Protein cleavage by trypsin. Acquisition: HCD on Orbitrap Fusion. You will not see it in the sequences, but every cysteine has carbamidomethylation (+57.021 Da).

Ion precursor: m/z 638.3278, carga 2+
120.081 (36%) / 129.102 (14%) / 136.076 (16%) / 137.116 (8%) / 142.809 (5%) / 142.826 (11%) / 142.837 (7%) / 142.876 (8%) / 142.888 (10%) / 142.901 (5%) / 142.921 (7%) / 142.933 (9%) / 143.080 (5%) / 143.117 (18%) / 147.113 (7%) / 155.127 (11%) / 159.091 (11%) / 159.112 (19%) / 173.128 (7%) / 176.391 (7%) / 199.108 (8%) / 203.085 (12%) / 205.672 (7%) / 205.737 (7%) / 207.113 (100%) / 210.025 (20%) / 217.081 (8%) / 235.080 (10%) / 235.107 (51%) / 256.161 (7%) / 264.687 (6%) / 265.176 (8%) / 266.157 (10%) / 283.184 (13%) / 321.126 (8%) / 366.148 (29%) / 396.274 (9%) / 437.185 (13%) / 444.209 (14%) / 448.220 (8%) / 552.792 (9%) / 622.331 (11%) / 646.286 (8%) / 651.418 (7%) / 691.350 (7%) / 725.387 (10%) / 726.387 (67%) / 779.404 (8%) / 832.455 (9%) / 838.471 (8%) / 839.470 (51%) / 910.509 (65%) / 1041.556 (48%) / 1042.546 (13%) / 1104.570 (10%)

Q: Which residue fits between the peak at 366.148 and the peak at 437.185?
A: The difference is 71.037, which corresponds to alanine (A), residue mass 71.037.

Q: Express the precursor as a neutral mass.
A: Neutral mass = 2 × (m/z − 1.00728) = 1274.641 Da.

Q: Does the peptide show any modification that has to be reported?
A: Yes, the following: a heavy SILAC label on K11.

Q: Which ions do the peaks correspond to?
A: 207.113 [a2], 726.387 [y6], 910.509 [y8], 839.470 [y7], 235.107 [b2], 1041.556 [y9], 120.081 [imm F], 366.148 [b3], 444.209 [LSQD internal], 283.184 [y2], 437.185 [b4], 203.085 [MA internal], 622.331 [y5-NH3], 155.127 [y1], 266.157 [y2-NH3], 396.274 [y3], 137.116 [y1-H2O], 265.176 [y2-H2O]

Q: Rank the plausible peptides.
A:
1) SFMALSQDIQK(+8) (confidence 0.99)

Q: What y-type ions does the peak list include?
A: y1, y2, y3, y6, y7, y8 and y9.

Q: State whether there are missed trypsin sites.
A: No, none.

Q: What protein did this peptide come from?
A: Caprin-1 (CAPRIN1, Q14444), residues 115 to 125.

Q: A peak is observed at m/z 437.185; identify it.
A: That's b4 at m/z 437.185, in other words the first 4 residues (SFMA), charge 1+.